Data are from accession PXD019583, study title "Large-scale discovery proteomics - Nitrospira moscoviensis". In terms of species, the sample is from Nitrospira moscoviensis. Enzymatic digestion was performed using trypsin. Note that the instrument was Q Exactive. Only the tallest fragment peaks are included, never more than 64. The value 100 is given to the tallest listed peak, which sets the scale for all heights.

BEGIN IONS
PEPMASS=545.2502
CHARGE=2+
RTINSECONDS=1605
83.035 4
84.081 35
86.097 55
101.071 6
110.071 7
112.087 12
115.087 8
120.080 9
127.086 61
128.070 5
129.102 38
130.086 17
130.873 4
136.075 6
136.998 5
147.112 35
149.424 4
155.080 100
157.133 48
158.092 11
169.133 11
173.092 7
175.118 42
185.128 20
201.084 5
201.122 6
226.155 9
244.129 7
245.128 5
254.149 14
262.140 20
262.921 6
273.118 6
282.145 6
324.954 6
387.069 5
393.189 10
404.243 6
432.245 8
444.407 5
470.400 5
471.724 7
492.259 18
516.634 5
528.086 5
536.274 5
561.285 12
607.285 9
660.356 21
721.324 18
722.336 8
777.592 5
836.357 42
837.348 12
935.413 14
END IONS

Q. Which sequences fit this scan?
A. GPVDNDVMSR
Reliability: confident

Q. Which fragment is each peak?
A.
- imm R-NH3, 112.087
- a2, 127.086
- b2, 155.080
- y1-NH3, 158.092
- y1, 175.118
- a3, 226.155
- y2-NH3, 245.128
- b3, 254.149
- y3, 393.189
- y4, 492.259
- y5, 607.285
- y6, 721.324
- y7, 836.357
- y8, 935.413

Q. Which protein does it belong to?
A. Pyruvate carboxylase subunit B (pycB, A0A0K2G978), residues 419 to 428.

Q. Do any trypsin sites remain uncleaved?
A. There are none.

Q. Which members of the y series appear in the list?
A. y1, y3, y4, y5, y6, y7 and y8.